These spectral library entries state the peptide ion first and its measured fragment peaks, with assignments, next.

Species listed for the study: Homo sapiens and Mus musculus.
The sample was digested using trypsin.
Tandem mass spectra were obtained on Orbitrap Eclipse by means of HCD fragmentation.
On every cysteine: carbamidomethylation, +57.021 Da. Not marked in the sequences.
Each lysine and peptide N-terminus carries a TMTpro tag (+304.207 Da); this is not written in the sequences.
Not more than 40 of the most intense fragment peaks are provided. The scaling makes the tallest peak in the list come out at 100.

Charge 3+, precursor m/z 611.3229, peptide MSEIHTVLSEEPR
120.081 = 34%; 136.076 = 33%; 149.595 = 18%; 149.599 = 17%; 149.604 = 40%; 149.610 = 49%; 149.615 = 24%; 149.619 = 17%; 149.624 = 17%; 159.092 = 21%
175.087 = 18%; 175.119 = 35% "y1+"; 181.476 = 72%; 230.170 = 17%; 235.119 = 15%; 255.145 = 27% "y2-NH3+"; 272.172 = 82% "y2+"; 305.215 = 28% "intact tag"; 404.283 = 44%; 418.299 = 16%
436.255 = 16% "b1+"; 451.320 = 50%; 451.740 = 20% "b5++"; 488.258 = 45%; 606.357 = 46%; 617.289 = 20% "y5+"; 652.330 = 100% "b3+"; 678.354 = 15%; 679.358 = 18%; 716.368 = 27%
730.373 = 34% "y6+"; 737.418 = 15% "a4+"; 753.425 = 37%; 765.413 = 72% "b4+"; 829.440 = 33% "y7+"; 845.410 = 34%; 930.488 = 56% "y8+"; 982.469 = 15%; 1067.547 = 15% "y9+"; 1079.521 = 28%
Estimated confidence: 99%